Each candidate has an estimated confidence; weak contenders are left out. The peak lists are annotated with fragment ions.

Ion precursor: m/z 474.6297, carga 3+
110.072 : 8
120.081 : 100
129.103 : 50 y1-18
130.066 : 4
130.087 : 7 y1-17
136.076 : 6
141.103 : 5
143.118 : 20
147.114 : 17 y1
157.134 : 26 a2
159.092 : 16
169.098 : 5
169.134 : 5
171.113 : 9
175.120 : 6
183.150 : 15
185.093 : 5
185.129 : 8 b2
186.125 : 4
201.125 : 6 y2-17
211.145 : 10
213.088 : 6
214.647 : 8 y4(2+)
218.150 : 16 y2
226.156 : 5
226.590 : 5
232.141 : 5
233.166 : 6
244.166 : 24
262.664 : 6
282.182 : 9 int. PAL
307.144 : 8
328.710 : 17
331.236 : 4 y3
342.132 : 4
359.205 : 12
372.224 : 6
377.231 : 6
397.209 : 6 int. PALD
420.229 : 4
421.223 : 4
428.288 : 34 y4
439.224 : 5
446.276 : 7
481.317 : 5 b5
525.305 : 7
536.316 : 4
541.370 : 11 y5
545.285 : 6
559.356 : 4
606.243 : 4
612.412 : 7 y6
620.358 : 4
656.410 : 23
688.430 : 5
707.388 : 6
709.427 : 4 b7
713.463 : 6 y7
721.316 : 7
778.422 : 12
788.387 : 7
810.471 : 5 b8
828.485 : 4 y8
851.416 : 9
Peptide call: ALKPALDTALPIAK 0.99
Modified residues: none | Precursor error: +1.3 ppm | Backbone bonds with an ion: 10 of 13 | Measured neutral mass: 1420.867 Da

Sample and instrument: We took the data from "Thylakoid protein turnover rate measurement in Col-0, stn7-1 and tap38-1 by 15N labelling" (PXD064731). Taxon: Arabidopsis thaliana. Sample conditions: strain: Col-0; genotype: wild type; treatment: 15N metabolic labelling. Protein cleavage by trypsin. The mass spectrometer used was Orbitrap Exploris 240, with HCD as the fragmentation method.